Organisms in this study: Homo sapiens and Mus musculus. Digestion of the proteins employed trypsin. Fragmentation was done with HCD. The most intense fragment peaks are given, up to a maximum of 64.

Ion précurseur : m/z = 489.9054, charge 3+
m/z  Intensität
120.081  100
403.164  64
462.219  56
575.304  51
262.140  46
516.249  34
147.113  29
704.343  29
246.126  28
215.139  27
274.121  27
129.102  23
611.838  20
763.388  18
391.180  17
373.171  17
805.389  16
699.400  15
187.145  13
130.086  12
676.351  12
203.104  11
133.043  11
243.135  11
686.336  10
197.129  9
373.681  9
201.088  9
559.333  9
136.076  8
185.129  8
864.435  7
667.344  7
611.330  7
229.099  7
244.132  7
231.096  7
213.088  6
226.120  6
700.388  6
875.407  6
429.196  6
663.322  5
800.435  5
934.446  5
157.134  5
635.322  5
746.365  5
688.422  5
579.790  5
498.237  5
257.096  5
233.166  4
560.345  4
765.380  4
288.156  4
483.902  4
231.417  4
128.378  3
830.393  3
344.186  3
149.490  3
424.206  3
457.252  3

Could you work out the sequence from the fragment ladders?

The precursor m/z of 489.9054 at charge 3+ translates to a neutral mass of 1466.694 Da.

y ions: C-terminus first, starting mass water plus a proton (19.018):
y1 147.113: +128.095 = K
y2 262.140: +115.027 = D
y3 391.180: +129.040 = E
y4 462.219: +71.039 = A
y5 575.304: +113.085 = L/I
y6 704.343: +129.039 = E
y7 805.389: +101.046 = T
What is left from the last y ion to MH+: 662.31 = an unresolved gap

The b ladder begins at 1.007 (a proton) and is read from the N-terminus:
b2 274.121: +273.114 = a gap that may be C(+57.02) + L/I, or S + W (this step gives no order)
b3 403.164: +129.043 = E
b4 516.249: +113.085 = L/I
b5 663.322: +147.073 = F

These singly charged ions give only part of the sequence: (273.114 Da)ELFTELAEDK. Mass does not tell L from I, so L stands for either.

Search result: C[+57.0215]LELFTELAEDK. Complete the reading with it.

Gap 273.114 -> C[+57.0215]L (273.115)
Total: 1466.696 Da calculated, 1466.694 Da from the precursor.

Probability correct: 99%
Assignments:
120.081,imm(F)
129.102,y1-H2O
130.086,y1-NH3
133.043,a1
147.113,y1
157.134,internal LA-CO
185.129,internal LA
201.088,internal AE
203.104,internal TE-CO
213.088,internal TE-H2O
215.139,internal LE-CO
231.096,internal TE
243.135,internal LE
244.132,y2-H2O
246.126,a2
262.140,y2
274.121,b2
288.156,y5²⁺
373.171,y3-H2O
391.180,y3
403.164,b3
429.196,internal LAED
462.219,y4
483.902,precursor-H2O³⁺
498.237,b4-H2O
516.249,b4
575.304,y5
635.322,a5
663.322,b5
686.336,y6-H2O
704.343,y6
805.389,y7
875.407,b7-H2O
934.446,y8-H2O